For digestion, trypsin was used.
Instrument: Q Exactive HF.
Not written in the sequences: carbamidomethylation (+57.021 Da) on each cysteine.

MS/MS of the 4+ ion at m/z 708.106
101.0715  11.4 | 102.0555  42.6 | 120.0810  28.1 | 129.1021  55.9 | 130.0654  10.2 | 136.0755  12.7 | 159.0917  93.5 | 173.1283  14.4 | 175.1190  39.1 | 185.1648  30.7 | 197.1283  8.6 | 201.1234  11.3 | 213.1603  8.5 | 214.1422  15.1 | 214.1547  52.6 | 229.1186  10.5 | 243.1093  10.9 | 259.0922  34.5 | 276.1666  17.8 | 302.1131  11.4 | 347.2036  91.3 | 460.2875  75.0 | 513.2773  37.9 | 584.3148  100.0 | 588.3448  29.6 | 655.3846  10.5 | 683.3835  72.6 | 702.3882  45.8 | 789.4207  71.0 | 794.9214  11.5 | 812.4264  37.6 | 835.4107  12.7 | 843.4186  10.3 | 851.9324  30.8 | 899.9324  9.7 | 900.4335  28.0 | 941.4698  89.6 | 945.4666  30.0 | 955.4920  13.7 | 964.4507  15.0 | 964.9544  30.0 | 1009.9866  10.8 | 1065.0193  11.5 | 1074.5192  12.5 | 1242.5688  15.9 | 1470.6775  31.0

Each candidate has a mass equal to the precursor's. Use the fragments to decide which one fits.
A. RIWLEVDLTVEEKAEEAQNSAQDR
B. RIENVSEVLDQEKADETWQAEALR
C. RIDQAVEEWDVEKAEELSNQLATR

Choice C (RIDQAVEEWDVEKAEELSNQLATR). Matched ions (b and y): 1 for A, 2 for B and 18 for C.

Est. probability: 0.99
Peak assignments:
101.0715,immonium Q
102.0555,immonium E
159.0917,immonium W
173.1283,int. LS-28
175.1190,y1
201.1234,int. LS
229.1186,int. ID
243.1093,int. NQ
259.0922,int. EE
276.1666,y2
302.1131,int. WD
347.2036,y3
460.2875,y4
513.2773,b4
584.3148,b5
588.3448,y5
655.3846,a6
683.3835,b6
702.3882,y6
789.4207,y7
812.4264,b7
835.4107,b14^2
843.4186,y15-17^2
851.9324,y15^2
899.9324,b15^2
941.4698,b8
964.4507,b16^2
964.9544,b16^2 iso1
1065.0193,y18-18^2
1242.5688,b10
1470.6775,b12